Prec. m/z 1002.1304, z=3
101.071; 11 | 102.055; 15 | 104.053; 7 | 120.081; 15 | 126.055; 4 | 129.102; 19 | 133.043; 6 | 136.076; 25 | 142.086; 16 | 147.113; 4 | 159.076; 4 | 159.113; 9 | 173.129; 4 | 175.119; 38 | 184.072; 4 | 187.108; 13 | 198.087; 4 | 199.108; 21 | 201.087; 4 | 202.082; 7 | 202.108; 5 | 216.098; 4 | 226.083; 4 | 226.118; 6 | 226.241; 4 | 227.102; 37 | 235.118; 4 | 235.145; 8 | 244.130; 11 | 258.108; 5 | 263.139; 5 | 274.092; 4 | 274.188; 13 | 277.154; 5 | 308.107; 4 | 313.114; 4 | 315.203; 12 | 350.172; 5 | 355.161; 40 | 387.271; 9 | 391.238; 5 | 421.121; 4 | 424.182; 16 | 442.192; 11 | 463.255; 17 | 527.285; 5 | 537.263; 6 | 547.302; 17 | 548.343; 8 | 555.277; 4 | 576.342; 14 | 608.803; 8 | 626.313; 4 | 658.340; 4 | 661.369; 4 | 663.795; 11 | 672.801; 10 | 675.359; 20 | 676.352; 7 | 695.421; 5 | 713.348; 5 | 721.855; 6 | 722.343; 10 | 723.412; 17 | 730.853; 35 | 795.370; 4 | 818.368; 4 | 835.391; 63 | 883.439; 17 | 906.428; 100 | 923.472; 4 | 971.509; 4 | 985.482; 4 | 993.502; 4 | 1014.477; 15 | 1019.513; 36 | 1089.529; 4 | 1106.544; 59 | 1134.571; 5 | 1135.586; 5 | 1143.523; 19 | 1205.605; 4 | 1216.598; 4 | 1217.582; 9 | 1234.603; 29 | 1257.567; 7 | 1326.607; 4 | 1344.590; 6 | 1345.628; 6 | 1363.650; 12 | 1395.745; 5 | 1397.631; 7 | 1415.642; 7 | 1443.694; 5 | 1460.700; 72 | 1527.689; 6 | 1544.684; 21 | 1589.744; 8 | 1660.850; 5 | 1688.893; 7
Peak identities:
m/z 175.119: y1 +R
m/z 274.188: y2 +V
m/z 387.271: y3 +L
m/z 547.302: y4 +C(cam)
m/z 675.359: y5 +Q
m/z 835.391: y6 +C(cam)
m/z 906.428: y7 +A
m/z 1019.513: y8 +L
m/z 1106.544: y9 +S
m/z 1234.603: y10 +Q
m/z 1363.650: y11 +E
m/z 1460.700: y12 +P
m/z 730.853: y12^2
m/z 1589.744: y13 +E
m/z 795.370: y13^2
m/z 350.172: b2 +K(cm)Y
m/z 463.255: b3 +L
m/z 576.342: b4 +L
m/z 723.412: b5 +F
m/z 883.439: b6 +C(cam)
m/z 1014.477: b7 +M
m/z 1143.523: b8 +E
m/z 1257.567: b9 +N
m/z 1344.590: b10 +S
m/z 672.801: b10^2
m/z 1415.642: b11 +A
m/z 1544.684: b12 +E
m/z 658.340: y5-17
m/z 818.368: y6-17
m/z 1216.598: y10-18
m/z 1217.582: y10-17
m/z 608.803: y10-18^2
m/z 1345.628: y11-18
m/z 722.343: y12-17^2
m/z 663.795: b10-18^2
m/z 1397.631: b11-18
m/z 159.113: a1
m/z 548.343: a4
m/z 159.076: SA internal
m/z 184.072: NS-18 internal
m/z 198.087: QS-18 internal
m/z 199.108: EP-28 internal
m/z 201.087: AE internal
m/z 202.082: NS internal
m/z 216.098: QS internal
m/z 227.102: EP internal
m/z 258.108: EQ internal
m/z 277.154: YL internal
m/z 308.107: FC(cam) internal
m/z 355.161: PEQ internal
m/z 421.121: C(cam)ME internal
m/z 442.192: PEQS internal
m/z 555.277: PEQSL internal
m/z 626.313: PEQSLA internal
m/z 101.071: Q immonium
m/z 102.055: E immonium
m/z 104.053: M immonium
m/z 120.081: F immonium
m/z 133.043: C(cam) immonium
m/z 136.076: Y immonium
Best match: K(cm)YLLFC(cam)MENSAEPEQSLAC(cam)QC(cam)LVR (prob. 75%)

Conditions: The sample derives from Homo sapiens. Recorded for this sample: material: ancient tooth. Protein cleavage by trypsin. The spectra were recorded on Orbitrap Exploris 480.